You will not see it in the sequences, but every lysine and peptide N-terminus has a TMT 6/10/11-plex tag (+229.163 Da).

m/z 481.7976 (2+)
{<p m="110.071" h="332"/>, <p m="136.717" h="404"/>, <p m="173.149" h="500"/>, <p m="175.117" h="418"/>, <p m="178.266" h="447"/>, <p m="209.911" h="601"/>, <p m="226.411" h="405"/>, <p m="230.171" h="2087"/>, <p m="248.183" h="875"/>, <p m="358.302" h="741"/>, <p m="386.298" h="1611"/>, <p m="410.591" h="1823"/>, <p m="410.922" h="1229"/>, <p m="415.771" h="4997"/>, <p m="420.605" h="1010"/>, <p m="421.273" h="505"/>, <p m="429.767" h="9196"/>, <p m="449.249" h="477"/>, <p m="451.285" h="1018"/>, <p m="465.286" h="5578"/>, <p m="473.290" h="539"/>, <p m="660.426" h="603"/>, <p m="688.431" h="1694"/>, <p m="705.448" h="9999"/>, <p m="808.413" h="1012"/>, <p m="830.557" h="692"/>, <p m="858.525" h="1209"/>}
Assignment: none found

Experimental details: Organisms in this study: Homo sapiens and Rattus norvegicus. The digest was prepared with Arg-C. Spectra were acquired by HCD fragmentation; the instrument was Orbitrap Fusion Lumos.